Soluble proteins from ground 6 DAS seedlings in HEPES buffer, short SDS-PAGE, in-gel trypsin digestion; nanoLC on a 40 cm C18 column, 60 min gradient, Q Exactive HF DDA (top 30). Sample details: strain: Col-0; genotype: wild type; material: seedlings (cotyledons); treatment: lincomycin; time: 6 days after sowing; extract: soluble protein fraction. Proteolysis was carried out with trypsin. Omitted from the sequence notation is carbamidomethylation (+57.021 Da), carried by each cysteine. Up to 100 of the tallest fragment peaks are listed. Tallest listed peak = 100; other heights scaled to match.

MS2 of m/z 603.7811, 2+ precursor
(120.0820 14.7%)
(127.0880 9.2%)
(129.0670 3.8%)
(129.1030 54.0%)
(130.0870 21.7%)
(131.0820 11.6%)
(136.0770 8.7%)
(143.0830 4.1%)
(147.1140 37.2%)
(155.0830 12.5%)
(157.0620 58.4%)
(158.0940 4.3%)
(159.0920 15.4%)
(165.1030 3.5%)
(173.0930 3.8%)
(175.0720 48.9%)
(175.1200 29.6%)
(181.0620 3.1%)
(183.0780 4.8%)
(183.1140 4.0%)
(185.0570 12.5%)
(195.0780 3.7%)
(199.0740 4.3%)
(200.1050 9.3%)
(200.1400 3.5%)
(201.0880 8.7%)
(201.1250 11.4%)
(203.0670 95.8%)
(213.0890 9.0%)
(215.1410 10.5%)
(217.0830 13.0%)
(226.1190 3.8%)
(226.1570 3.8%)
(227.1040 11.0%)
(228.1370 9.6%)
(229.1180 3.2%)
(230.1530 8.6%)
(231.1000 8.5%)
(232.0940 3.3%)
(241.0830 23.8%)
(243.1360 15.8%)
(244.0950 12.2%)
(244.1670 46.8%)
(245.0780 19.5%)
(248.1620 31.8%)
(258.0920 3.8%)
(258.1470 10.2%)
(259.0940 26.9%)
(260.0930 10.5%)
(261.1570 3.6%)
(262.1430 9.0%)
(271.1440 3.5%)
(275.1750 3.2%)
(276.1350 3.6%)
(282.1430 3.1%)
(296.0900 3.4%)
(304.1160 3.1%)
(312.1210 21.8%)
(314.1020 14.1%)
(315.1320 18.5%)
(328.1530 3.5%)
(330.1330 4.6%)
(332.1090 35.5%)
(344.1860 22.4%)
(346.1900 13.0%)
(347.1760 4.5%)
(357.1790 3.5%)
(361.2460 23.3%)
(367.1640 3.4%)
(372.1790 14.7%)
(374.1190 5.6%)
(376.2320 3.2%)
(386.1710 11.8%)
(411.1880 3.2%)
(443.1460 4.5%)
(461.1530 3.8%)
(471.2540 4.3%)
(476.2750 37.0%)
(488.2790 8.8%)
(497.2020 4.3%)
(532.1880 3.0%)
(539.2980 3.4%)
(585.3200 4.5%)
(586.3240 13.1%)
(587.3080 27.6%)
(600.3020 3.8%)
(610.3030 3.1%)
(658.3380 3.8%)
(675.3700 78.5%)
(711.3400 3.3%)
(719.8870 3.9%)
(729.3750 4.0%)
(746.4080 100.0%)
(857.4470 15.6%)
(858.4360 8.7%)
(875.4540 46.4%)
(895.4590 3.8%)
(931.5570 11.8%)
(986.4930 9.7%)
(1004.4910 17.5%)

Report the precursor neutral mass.
Subtract 1.00728 from the m/z and multiply the result by 2: 1205.548 Da.

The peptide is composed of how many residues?
A total of 11 residues.

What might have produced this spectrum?
SDEEAAQDLTK
Match confidence: 99%
Runners-up: none found

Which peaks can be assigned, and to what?
746.41 (y7), 203.07 (b2), 675.37 (y6), 129.10 (y1-H2O), 175.07 (a2), 875.45 (y8), 147.11 (y1), 476.28 (y4), 332.11 (b3), 248.16 (y2), 587.31 (y5-NH3), 259.09 (int EE), 241.08 (int EE-H2O), 361.25 (y3), 312.12 (int EEA-H2O), 130.09 (y1-NH3), 245.08 (int DE), 315.13 (int AQD), 1004.49 (y9), 857.45 (y8-H2O), 314.10 (b3-H2O), 586.32 (y5-H2O), 217.08 (int DE-CO), 185.06 (b2-H2O), 244.10 (int QD), 386.17 (int AAQD), 201.13 (int DL-CO), 215.14 (int LT), 986.49 (y9-H2O), 200.11 (int AQ), 201.09 (int EA), 858.44 (y8-NH3), 230.15 (y2-H2O), 231.10 (int EE-CO), 374.12 (int DEE), 183.08 (int EA-H2O), 330.13 (int EEA), 443.15 (b4-H2O), 143.08 (int AA), 729.38 (y7-NH3), 173.09 (int EA-CO), 658.34 (y6-NH3), 461.15 (b4), 357.18 (int QDL), 229.12 (int DL), 304.12 (a3), 532.19 (b5)

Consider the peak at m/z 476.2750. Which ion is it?
m/z 476.2750 is labelled y4, which refers to the last 4 residues (DLTK), charge 1+.